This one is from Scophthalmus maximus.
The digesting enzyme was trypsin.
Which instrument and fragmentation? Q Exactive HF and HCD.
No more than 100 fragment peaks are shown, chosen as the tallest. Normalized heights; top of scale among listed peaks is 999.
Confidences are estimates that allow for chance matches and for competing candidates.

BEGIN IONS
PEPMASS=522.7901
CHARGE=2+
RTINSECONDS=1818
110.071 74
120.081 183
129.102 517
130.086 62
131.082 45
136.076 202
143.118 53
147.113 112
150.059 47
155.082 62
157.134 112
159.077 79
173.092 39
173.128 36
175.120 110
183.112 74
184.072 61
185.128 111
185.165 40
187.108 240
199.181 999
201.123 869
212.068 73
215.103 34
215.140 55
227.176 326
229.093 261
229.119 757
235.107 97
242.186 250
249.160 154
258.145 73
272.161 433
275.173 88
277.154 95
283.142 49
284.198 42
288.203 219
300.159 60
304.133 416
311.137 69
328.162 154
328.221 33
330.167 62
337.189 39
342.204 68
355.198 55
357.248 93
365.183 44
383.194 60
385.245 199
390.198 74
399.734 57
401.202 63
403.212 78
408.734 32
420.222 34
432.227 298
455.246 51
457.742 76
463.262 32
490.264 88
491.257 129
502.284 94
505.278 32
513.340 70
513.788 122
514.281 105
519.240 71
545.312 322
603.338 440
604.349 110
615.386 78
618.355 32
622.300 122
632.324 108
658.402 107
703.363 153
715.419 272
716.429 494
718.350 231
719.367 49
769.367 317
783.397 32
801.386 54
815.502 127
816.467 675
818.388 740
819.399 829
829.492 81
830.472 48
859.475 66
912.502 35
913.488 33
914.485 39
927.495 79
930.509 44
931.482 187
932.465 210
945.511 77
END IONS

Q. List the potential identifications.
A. {"VETGILKPGM": 0.99}

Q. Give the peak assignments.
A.
mz,ion
150.059,y1
304.133,y3
432.227,y4
545.312,y5
658.402,y6
715.419,y7
816.467,y8
408.734,y8^2
945.511,y9
229.119,b2
330.167,b3
399.734,y8-18^2
927.495,y9-18
201.123,a2
513.788,p-18^2
514.281,p-17^2
272.161,internal TGI
284.198,internal GIL
385.245,internal TGIL
401.202,internal ETGI

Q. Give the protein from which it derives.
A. Tr-type G domain-containing protein (LOC118291764, A0A8D3B8C6), residues 267 to 276; it is shared, with other genes numbering 4.

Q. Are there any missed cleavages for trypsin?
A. Zero.